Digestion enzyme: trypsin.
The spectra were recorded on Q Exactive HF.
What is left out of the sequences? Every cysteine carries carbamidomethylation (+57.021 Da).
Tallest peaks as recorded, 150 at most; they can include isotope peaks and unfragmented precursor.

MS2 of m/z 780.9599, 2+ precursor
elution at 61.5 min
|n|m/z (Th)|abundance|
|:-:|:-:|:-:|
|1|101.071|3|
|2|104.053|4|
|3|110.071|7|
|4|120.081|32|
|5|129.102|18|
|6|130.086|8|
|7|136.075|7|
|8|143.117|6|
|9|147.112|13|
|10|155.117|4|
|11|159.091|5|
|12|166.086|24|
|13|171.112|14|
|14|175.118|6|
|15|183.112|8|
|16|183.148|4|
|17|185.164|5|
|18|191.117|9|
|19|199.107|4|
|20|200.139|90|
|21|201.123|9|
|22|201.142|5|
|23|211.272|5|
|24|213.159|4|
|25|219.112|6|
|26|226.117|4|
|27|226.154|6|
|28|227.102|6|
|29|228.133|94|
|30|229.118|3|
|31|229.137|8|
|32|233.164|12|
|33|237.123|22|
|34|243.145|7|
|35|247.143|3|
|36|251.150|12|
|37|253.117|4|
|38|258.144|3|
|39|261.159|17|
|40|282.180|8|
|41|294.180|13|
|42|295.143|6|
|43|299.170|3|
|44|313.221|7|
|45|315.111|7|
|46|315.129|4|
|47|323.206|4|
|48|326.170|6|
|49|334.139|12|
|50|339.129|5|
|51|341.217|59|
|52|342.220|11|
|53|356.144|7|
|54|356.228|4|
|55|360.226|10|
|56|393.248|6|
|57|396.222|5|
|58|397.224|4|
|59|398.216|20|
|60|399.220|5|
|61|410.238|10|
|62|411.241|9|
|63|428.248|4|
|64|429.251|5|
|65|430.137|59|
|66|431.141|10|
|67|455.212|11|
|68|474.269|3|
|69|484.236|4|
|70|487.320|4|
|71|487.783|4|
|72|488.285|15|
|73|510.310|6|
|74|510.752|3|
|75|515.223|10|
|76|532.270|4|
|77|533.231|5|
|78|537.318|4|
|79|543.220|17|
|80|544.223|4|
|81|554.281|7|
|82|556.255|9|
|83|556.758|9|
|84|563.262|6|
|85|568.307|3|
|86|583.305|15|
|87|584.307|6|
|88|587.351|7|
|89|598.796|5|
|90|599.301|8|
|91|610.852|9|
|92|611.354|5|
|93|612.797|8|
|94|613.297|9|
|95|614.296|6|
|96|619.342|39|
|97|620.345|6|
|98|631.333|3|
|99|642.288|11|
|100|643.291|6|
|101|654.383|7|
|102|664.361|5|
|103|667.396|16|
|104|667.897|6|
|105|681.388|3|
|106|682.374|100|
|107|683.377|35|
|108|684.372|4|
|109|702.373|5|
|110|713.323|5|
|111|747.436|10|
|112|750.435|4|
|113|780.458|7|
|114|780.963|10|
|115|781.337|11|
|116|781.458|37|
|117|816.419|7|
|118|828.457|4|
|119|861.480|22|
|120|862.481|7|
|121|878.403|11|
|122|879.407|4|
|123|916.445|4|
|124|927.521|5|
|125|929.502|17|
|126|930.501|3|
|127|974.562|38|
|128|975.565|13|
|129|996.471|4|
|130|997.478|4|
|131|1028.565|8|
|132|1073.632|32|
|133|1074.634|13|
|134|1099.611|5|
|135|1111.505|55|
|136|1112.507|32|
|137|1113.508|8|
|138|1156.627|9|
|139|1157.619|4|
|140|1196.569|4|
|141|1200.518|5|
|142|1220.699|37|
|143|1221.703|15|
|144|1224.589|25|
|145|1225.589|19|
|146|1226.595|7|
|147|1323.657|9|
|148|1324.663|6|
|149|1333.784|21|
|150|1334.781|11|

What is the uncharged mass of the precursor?
Computed: 1559.905 Da. Method: (m/z − 1.00728) × 2.

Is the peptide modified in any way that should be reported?
The answer is no.

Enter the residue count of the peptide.
Its length is 13 residues.

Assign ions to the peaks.
120.081: immonium F, 129.102: y1-H2O, 130.086: y1-NH3, 147.112: y1, 185.164: int. VI-CO, 199.107: int. PE-CO, 200.139: a2, 201.123: int. EV-CO, 201.142: a2 13C, 213.159: int. VI, 226.154: int. KP, 227.102: int. PE, 228.133: b2, 229.118: int. EV, 229.137: b2 13C, 233.164: int. LF-CO, 243.145: int. NK, 247.143: int. FV, 261.159: int. LF, 294.180: y2, 313.221: a3, 323.206: b3-H2O, 326.170: int. PEV, 341.217: b3, 342.220: b3 13C, 356.228: int. INK, 360.226: int. LFV, 393.248: y3, 474.269: int. FVIN, 487.783: y8++, 488.285: b4, 537.318: y9++, 587.351: b5, 610.852: y10++, 611.354: y10++ 13C, 619.342: y5, 620.345: y5 13C, 667.396: y11++, 667.897: y11++ 13C, 747.436: y6, 780.963: precursor++, 861.480: y7, 862.481: y7 13C, 974.562: y8, 975.565: y8 13C, 1073.632: y9, 1074.634: y9 13C, 1220.699: y10, 1221.703: y10 13C, 1333.784: y11, 1334.781: y11 13C

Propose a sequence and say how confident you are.
NILFVINKPEVFK, 0.99

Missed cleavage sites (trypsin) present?
None.

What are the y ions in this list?
y1, y2, y3, y5, y6, y7, y8, y9, y10 and y11.

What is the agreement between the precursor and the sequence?
Computed m/z 780.9611, giving -1.5 ppm error.